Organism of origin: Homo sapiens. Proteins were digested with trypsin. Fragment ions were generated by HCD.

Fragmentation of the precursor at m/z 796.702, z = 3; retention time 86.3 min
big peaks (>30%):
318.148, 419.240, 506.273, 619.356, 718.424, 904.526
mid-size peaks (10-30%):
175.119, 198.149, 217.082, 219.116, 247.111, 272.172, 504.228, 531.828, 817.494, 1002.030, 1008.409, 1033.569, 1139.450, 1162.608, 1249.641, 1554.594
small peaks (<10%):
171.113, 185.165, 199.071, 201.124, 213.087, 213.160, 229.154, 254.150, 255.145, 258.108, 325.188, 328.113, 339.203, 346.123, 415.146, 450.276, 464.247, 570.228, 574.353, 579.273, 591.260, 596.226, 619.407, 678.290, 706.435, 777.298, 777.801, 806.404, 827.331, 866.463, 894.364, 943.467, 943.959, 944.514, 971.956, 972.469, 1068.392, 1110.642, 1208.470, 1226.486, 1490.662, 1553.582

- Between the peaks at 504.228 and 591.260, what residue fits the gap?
  The step is 87.032; serine (S) has residue mass 87.032 and matches it.

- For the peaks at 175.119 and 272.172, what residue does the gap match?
  The gap amounts to 97.053; the matching residue is proline (P) at residue mass 97.053.

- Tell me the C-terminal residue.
  R = arginine.

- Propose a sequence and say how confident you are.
  M[+15.9949]VAWSSSENMSEESVVLSFPR - 99%

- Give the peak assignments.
  171.113 = int(VA), 175.119 = y1, 185.165 = int(VL-CO), 199.071 = int(SE-H2O), 201.124 = int(LS), 213.160 = int(VL), 217.082 = int(SE), 219.116 = a2, 247.111 = b2, 254.150 = b3-CH4SO, 255.145 = y2-NH3, 272.172 = y2, 318.148 = b3, 328.113 = int(SEE-H2O), 346.123 = int(SEE), 419.240 = y3, 504.228 = b4, 506.273 = y4, 591.260 = b5, 619.356 = y5, 678.290 = b6, 718.424 = y6, 817.494 = y7, 894.364 = b8, 904.526 = y8, 1008.409 = b9, 1033.569 = y9, 1139.450 = b10, 1162.608 = y10, 1208.470 = b11-H2O, 1226.486 = b11, 1249.641 = y11, 1553.582 = b14-H2O, 1554.594 = b14-H2O iso1

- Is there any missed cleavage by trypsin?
  The peptide contains none.